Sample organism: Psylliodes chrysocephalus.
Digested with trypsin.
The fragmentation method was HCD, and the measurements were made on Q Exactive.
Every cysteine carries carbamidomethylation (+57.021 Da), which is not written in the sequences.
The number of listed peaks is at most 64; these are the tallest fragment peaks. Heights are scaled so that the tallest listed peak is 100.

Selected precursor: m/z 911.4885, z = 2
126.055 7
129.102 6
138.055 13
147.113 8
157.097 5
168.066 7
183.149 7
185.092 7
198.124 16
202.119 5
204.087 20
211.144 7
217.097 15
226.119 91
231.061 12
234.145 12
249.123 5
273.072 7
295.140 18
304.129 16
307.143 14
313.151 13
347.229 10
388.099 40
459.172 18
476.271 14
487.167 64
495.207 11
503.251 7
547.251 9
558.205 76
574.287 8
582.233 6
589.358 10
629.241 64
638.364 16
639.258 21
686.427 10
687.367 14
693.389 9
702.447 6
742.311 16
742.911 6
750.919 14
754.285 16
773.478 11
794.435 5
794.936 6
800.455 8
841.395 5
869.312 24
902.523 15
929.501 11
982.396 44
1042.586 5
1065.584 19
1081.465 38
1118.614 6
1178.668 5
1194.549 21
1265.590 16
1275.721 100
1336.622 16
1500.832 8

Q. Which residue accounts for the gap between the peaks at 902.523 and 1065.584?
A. They sit 163.061 apart, and that matches tyrosine (Y) (residue mass 163.063).

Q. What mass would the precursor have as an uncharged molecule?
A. Subtract 1.00728 from the m/z and multiply the result by 2: 1820.962 Da.

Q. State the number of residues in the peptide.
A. 16 residues.

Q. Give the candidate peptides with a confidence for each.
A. FSSPQPLYEALIELSK (secure, 99%)

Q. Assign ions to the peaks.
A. 129.102 [y1-H2O]; 147.113 [y1]; 217.097 [b2-H2O]; 234.145 [y2]; 295.140 [internal SPQ-H2O]; 304.129 [b3-H2O]; 313.151 [internal SPQ]; 347.229 [y3]; 476.271 [y4]; 503.251 [internal PLYE]; 547.251 [b5]; 574.287 [internal PLYEA]; 589.358 [y5]; 638.364 [y11++]; 687.367 [internal PLYEAL]; 693.389 [y12-H2O++]; 750.919 [y13++]; 773.478 [y7]; 794.435 [y14++]; 794.936 [y14++ M+1]; 902.523 [y8]; 1065.584 [y9]; 1178.668 [y10]; 1275.721 [y11]; 1500.832 [y13]

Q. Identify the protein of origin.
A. Dipeptidyl peptidase 3 (PSYICH_LOCUS7963, A0A9P0CVY9), residues 680 to 695.

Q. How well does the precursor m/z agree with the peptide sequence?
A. The error is +3.5 ppm, given a calculated m/z of 911.4853.